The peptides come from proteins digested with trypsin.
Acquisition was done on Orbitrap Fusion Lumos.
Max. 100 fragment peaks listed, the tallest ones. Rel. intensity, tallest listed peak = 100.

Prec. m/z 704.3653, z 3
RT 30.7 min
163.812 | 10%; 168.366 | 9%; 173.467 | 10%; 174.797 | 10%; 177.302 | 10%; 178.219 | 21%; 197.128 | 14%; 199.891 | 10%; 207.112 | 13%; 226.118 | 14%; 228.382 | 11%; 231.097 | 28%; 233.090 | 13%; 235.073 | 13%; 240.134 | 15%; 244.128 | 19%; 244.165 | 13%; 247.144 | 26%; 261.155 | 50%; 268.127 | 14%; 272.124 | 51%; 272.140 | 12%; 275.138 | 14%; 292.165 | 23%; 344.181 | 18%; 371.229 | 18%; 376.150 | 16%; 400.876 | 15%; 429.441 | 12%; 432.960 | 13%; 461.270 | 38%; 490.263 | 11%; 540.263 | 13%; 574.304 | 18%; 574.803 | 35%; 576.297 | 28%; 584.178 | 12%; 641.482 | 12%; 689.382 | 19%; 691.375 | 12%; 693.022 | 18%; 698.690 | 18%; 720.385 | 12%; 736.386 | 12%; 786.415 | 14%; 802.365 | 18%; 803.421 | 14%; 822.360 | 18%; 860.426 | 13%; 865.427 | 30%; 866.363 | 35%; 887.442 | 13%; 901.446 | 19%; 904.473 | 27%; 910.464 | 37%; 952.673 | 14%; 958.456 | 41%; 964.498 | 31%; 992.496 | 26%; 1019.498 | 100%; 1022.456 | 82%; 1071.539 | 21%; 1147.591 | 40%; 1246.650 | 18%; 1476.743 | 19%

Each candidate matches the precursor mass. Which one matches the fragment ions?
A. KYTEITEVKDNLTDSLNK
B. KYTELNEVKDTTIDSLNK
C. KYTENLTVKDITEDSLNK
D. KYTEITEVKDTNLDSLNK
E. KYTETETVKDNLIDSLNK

KYTEITEVKDTNLDSLNK (D).

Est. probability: 99%
Assigned peaks: 261.155 y2, 461.270 y4, 576.297 y5, 689.382 y6, 803.421 y7, 904.473 y8, 1019.498 y9, 1147.591 y10, 574.304 y10 2+, 1246.650 y11, 1476.743 y13, 910.464 y16 2+, 292.165 b2, 736.386 b6, 865.427 b7, 964.498 b8, 244.128 y2-NH3, 887.442 y8-NH3, 275.138 b2-NH3, 860.426 b15-H2O 2+, 698.690 p-NH3 3+, 231.097 internal-TE, 344.181 internal-TEI
Probable second peptide in the scan: AAELGVDM[Oxidation]NDISR (2+, m/z 703.83): 272.124 b3, 490.263 y4, 866.363 y7, 1022.456 y9